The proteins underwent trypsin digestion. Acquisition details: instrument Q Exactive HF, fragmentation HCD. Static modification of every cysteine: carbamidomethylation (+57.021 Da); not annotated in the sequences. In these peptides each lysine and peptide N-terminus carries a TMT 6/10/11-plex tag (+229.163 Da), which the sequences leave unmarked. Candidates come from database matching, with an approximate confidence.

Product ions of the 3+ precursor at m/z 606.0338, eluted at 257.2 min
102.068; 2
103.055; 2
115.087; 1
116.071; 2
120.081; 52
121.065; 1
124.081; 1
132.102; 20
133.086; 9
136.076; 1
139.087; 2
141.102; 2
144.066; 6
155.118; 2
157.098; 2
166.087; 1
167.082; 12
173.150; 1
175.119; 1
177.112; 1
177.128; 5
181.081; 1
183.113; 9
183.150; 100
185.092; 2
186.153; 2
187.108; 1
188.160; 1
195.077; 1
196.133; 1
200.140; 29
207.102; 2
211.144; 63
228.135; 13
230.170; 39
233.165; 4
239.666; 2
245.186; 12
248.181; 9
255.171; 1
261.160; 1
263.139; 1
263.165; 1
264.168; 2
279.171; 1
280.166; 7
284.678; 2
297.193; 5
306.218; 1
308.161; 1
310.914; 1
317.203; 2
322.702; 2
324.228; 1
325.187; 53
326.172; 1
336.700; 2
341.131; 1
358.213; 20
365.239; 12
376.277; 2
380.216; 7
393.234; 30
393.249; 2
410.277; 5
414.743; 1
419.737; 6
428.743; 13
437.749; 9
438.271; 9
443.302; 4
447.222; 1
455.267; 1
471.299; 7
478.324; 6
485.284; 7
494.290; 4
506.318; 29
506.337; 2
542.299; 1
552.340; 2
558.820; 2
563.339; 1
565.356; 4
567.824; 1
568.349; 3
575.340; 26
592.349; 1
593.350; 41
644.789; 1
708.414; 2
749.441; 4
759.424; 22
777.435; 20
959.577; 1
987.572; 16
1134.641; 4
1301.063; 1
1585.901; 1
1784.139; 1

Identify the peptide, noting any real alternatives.
YISPSPLFLPINIL - confident, 99%

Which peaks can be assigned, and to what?
120.081: F immonium, 132.102: y1, 136.076: Y immonium, 230.170: tag ion, 245.186: y2, 324.228: LPI internal, 325.187: PIN internal, 358.213: PLF internal, 365.239: a1, 393.234: b1, 438.271: LPIN internal, 471.299: PLFL internal, 478.324: a2, 506.318: b2, 542.299: PSPLF internal, 552.340: y5-NH3, 565.356: a3, 568.349: PLFLP internal, 575.340: b3-H2O, 593.350: b3, 749.441: a5, 759.424: b5-H2O, 777.435: b5, 959.577: a7, 987.572: b7, 1134.641: b8

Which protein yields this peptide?
ATP synthase subunit a, chloroplastic (atpI, H9LTK6), residues 164 to 177.

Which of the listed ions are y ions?
y1 and y2.